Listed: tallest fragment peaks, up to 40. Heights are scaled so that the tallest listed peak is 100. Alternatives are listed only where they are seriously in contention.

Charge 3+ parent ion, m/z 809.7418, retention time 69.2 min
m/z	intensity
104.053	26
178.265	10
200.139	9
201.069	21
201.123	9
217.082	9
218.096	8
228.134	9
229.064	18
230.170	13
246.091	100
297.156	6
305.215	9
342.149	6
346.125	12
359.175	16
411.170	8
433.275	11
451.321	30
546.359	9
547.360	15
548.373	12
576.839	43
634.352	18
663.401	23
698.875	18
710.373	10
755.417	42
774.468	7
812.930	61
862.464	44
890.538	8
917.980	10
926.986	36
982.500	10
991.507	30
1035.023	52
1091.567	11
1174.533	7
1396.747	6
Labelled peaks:
451.321	y1 +K(tmtpro)
663.401	y3 +PD
890.538	y5 +AR
576.839	y7^2 +YV
634.352	y8^2 +D
1396.747	y9 +E
698.875	y9^2
755.417	y10^2 +L
812.930	y11^2 +D
862.464	y12^2 +V
926.986	y13^2 +E
991.507	y14^2 +E
1035.023	y15^2 +S
1091.567	y16^2 +L
246.091	b2 +MN
359.175	b3 +L
917.980	y13-H2O^2
982.500	y14-H2O^2
229.064	b2-NH3
342.149	b3-NH3
218.096	a2
200.139	internal NL-CO
201.123	internal LS
217.082	internal SE
228.134	internal NL
346.125	internal SEE
104.053	immonium M
305.215	cleaved tag
First choice: MNLSEEVDLEDYVARPDK(tmtpro)
Match probability: 99%
Other contenders: none
Modified residues: a TMTpro tag on K18; Calculated monoisotopic mass: 2426.1960 Da; Bond coverage: 13 of 17; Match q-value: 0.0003; From protein: 26S proteasome regulatory subunit 6B (Psmc4, P54775); Measured neutral mass: 2426.204 Da; Stretches of unproven order: M1-N2, Y12-V13, A14-R15, P16-D17

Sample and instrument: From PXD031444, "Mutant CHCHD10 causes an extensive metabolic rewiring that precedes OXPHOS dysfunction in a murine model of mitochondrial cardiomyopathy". Sample species: Mus musculus. Sample conditions: material: heart. Digestion enzyme: trypsin. Recorded with HCD fragmentation (instrument: Orbitrap Fusion Lumos).